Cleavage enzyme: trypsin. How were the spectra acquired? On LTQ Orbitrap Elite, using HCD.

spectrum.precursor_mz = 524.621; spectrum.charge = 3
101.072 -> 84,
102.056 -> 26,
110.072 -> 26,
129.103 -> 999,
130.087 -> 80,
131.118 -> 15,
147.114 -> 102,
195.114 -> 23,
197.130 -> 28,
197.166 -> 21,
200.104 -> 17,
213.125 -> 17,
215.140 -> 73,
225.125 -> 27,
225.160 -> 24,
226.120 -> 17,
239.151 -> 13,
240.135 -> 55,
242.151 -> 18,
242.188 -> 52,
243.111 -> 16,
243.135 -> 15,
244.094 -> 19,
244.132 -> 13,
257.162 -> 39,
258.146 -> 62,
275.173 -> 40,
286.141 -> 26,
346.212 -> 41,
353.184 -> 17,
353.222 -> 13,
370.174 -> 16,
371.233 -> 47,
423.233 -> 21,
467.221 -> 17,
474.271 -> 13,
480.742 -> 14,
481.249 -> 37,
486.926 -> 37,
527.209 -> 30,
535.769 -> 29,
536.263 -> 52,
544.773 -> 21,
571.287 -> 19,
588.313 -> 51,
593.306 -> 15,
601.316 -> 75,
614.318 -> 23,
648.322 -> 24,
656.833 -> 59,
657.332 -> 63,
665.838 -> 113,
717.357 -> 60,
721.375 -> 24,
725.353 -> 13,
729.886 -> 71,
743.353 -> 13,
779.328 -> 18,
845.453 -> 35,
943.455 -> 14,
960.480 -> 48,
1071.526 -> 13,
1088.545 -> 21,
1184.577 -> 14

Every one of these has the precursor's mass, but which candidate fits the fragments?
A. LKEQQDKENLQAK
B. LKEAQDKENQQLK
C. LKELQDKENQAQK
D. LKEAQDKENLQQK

Option C.

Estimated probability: 0.99
Fragment annotation:
- 101.072: imm(Q)
- 102.056: imm(E)
- 129.103: y1-H2O
- 130.087: y1-NH3
- 147.114: y1
- 200.104: internal QA
- 215.140: internal EL-CO
- 225.125: internal EL-H2O
- 225.160: b2-NH3
- 242.151: internal LQ
- 242.188: b2
- 243.111: internal NQ
- 243.135: internal EL
- 244.094: internal QD
- 244.132: internal DK
- 257.162: y2-H2O
- 258.146: y2-NH3
- 275.173: y2
- 346.212: y3
- 353.222: b3-H2O
- 371.233: b3
- 423.233: y7^2
- 474.271: y4
- 480.742: y8^2
- 486.926: y12^3
- 535.769: y9-H2O^2
- 536.263: y9-NH3^2
- 544.773: y9^2
- 571.287: y5-NH3
- 588.313: y5
- 601.316: y10^2
- 656.833: y11-H2O^2
- 657.332: y11-H2O^2 isotope
- 665.838: y11^2
- 717.357: y6
- 721.375: y12-NH3^2
- 729.886: y12^2
- 845.453: y7
- 943.455: y8-NH3
- 960.480: y8
- 1088.545: y9